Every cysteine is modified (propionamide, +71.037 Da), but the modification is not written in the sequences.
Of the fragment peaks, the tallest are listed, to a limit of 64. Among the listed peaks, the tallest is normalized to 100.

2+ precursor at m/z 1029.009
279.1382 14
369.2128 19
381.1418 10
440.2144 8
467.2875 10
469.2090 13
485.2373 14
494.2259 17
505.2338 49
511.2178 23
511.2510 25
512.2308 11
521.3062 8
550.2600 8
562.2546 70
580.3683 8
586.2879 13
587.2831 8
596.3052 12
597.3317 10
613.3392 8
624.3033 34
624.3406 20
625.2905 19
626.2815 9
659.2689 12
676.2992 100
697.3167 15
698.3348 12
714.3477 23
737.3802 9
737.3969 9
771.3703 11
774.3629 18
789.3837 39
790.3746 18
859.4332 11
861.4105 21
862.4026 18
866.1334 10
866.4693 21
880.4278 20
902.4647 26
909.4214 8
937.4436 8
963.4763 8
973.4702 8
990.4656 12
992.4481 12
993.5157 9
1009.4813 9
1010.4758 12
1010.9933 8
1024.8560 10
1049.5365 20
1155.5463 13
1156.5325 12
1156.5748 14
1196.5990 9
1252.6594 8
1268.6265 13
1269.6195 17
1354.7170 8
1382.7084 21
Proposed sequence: AVANETGAFFFLINGPEIM[+15.9949] [0.99]
Chemical formula: C95H141N21O28S; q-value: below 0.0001; Protein: Transitional endoplasmic reticulum ATPase (VCP, P55072); Position in protein: 257-275; Species: Homo sapiens; Precursor neutral mass: 2056.003 Da; Order taken from the database: A1-E5, G7-A8, P16-E17, I18-M19
Assignments: 279.1382: y2, 485.2373: b5, 505.2338: y4, 562.2546: y5, 586.2879: b6, 625.2905: b7-H2O, 626.2815: b7-NH3, 659.2689: y6-NH3, 676.2992: y6, 697.3167: b8-NH3, 714.3477: b8, 771.3703: y7-H2O, 789.3837: y7, 861.4105: b9, 902.4647: y8, 990.4656: b10-H2O, 1049.5365: y9, 1155.5463: b11, 1196.5990: y10, 1268.6265: b12, 1269.6195: b12 isotope

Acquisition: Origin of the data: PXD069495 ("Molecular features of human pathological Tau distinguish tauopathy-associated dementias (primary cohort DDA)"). Sample species: Homo sapiens. Conditions of this sample: material: cerebral cortex; clinical group: chronic traumatic encephalopathy; extract: sarkosyl-insoluble fraction. The digestion used trypsin. Mass spectrometer: timsTOF Pro.